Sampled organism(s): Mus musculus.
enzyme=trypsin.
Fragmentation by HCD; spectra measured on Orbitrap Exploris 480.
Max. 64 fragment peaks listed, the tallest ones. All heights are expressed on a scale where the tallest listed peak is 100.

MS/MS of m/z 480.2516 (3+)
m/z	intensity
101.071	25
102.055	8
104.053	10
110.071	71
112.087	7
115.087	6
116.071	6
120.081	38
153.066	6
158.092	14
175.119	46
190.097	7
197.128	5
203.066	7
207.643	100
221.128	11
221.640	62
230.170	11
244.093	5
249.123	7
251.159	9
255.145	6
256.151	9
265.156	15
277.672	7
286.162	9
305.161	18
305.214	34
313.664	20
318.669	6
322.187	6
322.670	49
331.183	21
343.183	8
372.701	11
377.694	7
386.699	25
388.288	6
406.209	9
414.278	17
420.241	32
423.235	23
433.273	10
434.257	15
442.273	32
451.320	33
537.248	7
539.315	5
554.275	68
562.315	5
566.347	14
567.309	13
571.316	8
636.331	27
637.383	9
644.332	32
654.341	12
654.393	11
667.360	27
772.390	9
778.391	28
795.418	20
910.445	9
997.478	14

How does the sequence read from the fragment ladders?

The precursor, m/z 480.2516 with charge state 3+, has neutral mass 1437.733 Da.

y ladder, read from the C-terminal end, beginning with water plus a proton (19.018):
y1 175.119: +156.101 = R
y2 322.187: +147.068 = F
y3 423.235: +101.048 = T
y4 554.275: +131.040 = M
y5 667.360: +113.085 = L/I
y6 795.418: +128.058 = Q
y7 910.445: +115.027 = D
y8 997.478: +87.033 = S
MH+ - last y ion: 441.26 = H with the terminal +304.21

b series, N-terminal end first, starting from the mass of a proton (1.007):
b1 442.273: +441.266 = H with the terminal +304.21
b3 644.332: +202.059 = perhaps A + M, or D + S (order unknown)
b4 772.390: +128.058 = Q

The peptide that matches is (+304.21)-HSDQIMTFR, with a calculated mass of 1437.736 Da. The ladders do not distinguish L from I.

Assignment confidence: 99%
Fragment matches:
101.071 immonium Q
104.053 immonium M
110.071 immonium H
112.087 immonium R-NH3
120.081 immonium F
158.092 y1-NH3
175.119 y1
203.066 int(SD)
221.128 int(TF-CO)
221.640 b1^2
244.093 int(DQ)
249.123 int(TF)
256.151 b2-H2O^2
265.156 b2^2
305.161 y2-NH3
305.214 intact tag
313.664 b3-H2O^2
322.187 y2
322.670 b3^2
377.694 b4-H2O^2
386.699 b4^2
406.209 y3-NH3
414.278 a1
423.235 y3
442.273 b1
537.248 y4-NH3
554.275 y4
644.332 b3
667.360 y5
772.390 b4
778.391 y6-NH3
795.418 y6
910.445 y7
997.478 y8